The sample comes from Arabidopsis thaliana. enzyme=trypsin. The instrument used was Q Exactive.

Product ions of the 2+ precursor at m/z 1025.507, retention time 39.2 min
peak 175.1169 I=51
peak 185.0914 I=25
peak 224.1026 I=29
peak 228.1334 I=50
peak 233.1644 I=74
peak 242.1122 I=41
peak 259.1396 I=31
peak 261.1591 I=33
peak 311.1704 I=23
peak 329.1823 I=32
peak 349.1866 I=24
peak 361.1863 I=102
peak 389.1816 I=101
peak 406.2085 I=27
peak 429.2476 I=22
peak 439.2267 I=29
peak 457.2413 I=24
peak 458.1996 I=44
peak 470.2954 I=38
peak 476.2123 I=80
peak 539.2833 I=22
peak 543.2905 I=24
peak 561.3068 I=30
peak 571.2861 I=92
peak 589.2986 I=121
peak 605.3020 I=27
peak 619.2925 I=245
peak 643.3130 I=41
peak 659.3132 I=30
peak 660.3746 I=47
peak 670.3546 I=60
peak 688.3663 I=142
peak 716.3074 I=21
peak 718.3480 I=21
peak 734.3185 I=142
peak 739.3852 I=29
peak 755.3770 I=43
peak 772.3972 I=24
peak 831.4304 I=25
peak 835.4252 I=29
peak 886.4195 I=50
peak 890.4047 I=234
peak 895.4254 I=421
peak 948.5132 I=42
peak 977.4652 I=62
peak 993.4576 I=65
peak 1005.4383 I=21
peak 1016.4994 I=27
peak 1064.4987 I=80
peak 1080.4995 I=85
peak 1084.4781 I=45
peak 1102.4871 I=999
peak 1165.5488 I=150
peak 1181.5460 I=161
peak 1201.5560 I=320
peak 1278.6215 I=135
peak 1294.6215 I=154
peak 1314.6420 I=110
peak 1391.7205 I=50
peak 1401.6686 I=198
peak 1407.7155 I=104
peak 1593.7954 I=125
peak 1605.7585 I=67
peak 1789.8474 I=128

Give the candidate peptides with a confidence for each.
1. FLPSGFSIVPDGVN(deam)GSYHR [99%]

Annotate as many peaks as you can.
175.1169 is y1, 619.2925 is y5, 734.3185 is y6, 890.4047 is y8, 1005.4383 is y9, 1102.4871 is y10, 1201.5560 is y11, 1314.6420 is y12, 1401.6686 is y13, 1605.7585 is y15, 1789.8474 is y17, 895.4254 is y17++, 261.1591 is b2, 948.5132 is b9, 716.3074 is y6-H2O, 1084.4781 is y10-H2O, 886.4195 is y17-H2O++, 718.3480 is b7-H2O, 831.4304 is b8-H2O, 233.1644 is a2, 1016.4994 is precursor-H2O++, 185.0914 is internal PS, 224.1026 is internal PSG-H2O, 242.1122 is internal PSG, 389.1816 is internal PSGF, 476.2123 is internal PSGFS, 589.2986 is internal PSGFSI

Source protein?
Homeobox-leucine zipper protein HDG6 (HDG6, Q9FVI6), residues 616 to 634 (other genes whose proteins hold it: 4).